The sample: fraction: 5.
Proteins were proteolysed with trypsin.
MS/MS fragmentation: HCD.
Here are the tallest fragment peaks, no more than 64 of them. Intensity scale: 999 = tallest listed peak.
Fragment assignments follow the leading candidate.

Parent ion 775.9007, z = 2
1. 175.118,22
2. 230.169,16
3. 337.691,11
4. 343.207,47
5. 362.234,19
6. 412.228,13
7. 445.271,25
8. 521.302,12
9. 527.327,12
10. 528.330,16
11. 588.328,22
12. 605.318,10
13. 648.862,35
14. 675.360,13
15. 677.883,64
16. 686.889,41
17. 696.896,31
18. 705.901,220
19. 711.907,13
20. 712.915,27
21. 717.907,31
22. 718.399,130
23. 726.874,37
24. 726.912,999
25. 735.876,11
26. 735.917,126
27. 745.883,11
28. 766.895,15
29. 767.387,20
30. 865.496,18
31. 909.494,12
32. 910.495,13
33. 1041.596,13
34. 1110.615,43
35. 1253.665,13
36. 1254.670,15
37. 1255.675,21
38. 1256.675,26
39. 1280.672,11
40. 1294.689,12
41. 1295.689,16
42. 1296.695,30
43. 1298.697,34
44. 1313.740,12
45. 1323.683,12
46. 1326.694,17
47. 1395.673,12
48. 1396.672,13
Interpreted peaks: y(1) at 175.118; y(3) at 343.207; b(1) at 362.234; b(3) at 588.328; b(4) at 675.360; b(7) at 1041.596; b(7) 2+ at 521.302; y(4)-H3PO4 at 412.228; y(8)-H3PO4 at 865.496; b(8)-H3PO4 at 1110.615; p-H3PO4 2+ at 726.912; p-H2O 2+ at 766.895; p-NH3 2+ at 767.387
Peptide: (tmtpro)-GPESPLRS(ph)PAR, 0.75